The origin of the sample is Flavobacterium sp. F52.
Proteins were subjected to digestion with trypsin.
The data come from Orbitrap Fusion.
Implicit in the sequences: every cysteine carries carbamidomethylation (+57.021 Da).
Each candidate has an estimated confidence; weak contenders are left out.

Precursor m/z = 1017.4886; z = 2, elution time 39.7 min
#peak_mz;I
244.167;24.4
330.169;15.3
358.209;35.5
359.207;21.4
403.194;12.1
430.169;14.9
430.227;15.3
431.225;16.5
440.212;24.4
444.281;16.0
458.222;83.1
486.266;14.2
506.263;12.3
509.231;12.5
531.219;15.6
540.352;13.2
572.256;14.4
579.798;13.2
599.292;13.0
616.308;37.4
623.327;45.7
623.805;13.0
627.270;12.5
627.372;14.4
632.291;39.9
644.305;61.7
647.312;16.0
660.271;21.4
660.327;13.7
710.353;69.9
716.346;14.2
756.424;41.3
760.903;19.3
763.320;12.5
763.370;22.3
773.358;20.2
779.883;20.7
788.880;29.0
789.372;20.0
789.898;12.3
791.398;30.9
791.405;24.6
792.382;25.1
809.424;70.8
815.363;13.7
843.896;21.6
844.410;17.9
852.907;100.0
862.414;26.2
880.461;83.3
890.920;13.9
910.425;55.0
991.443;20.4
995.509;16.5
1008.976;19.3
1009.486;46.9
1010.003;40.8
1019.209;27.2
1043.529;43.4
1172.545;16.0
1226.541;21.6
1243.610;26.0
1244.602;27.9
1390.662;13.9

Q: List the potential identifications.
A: TLDQWFAEYAVSHQNPK
Conf.: 99%
Could also be: none

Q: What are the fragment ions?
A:
852.907 y14²⁺
880.461 y8
458.222 b4
809.424 y7
710.353 y6
644.305 b5
910.425 y15²⁺
623.327 y5
1043.529 y9
616.308 a5
358.209 y3
788.880 y13²⁺
862.414 b7
1243.610 y11
791.405 y7-H2O
244.167 y2
440.212 b4-H2O
843.896 y14-H2O²⁺
779.883 y13-H2O²⁺
991.443 b8
773.358 b6-H2O
1008.976 prec-NH3²⁺
844.410 b7-H2O
330.169 b3
430.227 a4
430.169 internal DQW
486.266 y4
1390.662 y12
627.270 b5-NH3

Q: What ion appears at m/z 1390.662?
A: Ion: y12. m/z: 1390.662. Corresponds to the last 12 residues (FAEYAVSHQNPK), charge 1+.